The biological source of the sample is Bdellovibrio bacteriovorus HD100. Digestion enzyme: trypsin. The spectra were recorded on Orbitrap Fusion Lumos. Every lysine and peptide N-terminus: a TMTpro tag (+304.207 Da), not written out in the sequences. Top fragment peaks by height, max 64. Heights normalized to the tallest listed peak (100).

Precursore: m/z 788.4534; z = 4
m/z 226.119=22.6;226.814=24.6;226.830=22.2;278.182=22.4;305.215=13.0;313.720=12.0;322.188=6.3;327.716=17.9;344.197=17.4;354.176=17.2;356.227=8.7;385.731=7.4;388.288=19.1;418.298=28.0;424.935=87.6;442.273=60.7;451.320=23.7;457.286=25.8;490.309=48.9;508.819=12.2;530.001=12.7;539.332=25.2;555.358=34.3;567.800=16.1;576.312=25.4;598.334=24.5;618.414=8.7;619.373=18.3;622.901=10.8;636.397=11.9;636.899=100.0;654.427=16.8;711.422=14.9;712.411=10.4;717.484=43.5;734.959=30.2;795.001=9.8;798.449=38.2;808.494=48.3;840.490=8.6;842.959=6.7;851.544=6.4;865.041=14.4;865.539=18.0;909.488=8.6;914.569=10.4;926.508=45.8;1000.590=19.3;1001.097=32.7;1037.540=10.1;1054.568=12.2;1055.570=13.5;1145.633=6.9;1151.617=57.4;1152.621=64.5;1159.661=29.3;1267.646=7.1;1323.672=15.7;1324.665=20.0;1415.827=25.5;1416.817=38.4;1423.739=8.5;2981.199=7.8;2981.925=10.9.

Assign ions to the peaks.
226.119 int PQ, 278.182 b2++, 305.215 cleaved tag, 322.188 y2, 327.716 b3++, 344.197 int PVF, 354.176 int PQQ, 356.227 b4++, 424.935 b6+++, 442.273 b1, 457.286 b7+++, 490.309 b8+++, 539.332 b9+++, 555.358 b2, 567.800 y9-NH3++, 576.312 y9++, 598.334 y4, 619.373 int GEK, 636.899 b6++, 654.427 b3, 711.422 y5, 734.959 b8++, 798.449 y6, 808.494 b9++, 840.490 b5, 865.041 b10++, 865.539 b10++ isotope, 909.488 y7-NH3, 914.569 b11++, 926.508 y7, 1000.590 b13++, 1001.097 b13++ isotope, 1037.540 y8-NH3, 1054.568 y8, 1055.570 y8 isotope, 1151.617 y9, 1152.621 y9 isotope, 1323.672 y11, 1324.665 y11 isotope

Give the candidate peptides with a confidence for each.
HLVGEKPVFIVGDPQQSIYLFR
Confidence in the match: 99%

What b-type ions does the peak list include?
b1, b2, b3, b4, b5, b6, b7, b8, b9, b10, b11 and b13.

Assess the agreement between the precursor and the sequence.
Error in ppm: -1.3 (calculated m/z 788.4544).

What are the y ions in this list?
y2, y4, y5, y6, y7, y8, y9 and y11.